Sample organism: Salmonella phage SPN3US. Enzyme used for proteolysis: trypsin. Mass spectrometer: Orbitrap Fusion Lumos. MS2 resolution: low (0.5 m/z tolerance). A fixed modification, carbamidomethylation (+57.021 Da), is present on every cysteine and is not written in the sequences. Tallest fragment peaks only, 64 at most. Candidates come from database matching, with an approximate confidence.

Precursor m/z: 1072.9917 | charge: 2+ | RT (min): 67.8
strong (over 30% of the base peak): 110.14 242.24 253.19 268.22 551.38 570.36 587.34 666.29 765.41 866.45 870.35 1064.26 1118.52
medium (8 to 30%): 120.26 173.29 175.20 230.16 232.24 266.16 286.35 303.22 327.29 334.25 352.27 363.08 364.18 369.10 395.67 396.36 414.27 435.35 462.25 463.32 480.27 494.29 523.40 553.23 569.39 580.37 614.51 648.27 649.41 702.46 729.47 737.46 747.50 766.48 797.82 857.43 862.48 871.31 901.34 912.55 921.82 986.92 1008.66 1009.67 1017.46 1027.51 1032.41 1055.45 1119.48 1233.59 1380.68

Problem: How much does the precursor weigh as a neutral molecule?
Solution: Mass (neutral) 2143.969 Da, computed as (m/z − 1.00728) × 2.

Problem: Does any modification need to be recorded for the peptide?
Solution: Yes, the peptide carries dioxidation on W15.

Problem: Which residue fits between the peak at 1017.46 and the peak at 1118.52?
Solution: The interval measures 101.06 and matches threonine (T), residue mass 101.05.

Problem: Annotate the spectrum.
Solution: 110.14 is H immonium | 120.26 is F immonium | 175.20 is y_1 | 232.24 is y_2 | 268.22 is b_3-H2O | 286.35 is b_3 | 352.27 is y_3-NH3 | 369.10 is y_3 | 414.27 is b_4 | 523.40 is a_5 | 551.38 is b_5 | 569.39 is y_4-H2O | 587.34 is y_4 | 648.27 is b_6-H2O | 649.41 is b_6-NH3 | 666.29 is b_6 | 702.46 is y_5 | 737.46 is a_7 | 747.50 is b_7-H2O | 765.41 is b_7 | 766.48 is b_7 isotope | 797.82 is y_13++ | 866.45 is y_14++ | 870.35 is y_7 | 871.31 is y_7 isotope | 912.55 is b_8 | 986.92 is y_16++ | 1017.46 is y_8 | 1027.51 is b_9 | 1064.26 is precursor-H2O++ | 1118.52 is y_9 | 1119.48 is y_9 isotope | 1233.59 is y_10 | 1380.68 is y_11

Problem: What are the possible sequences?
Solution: {"ATLQHDVFDTFPADW[+31.9898]HGR": 0.90}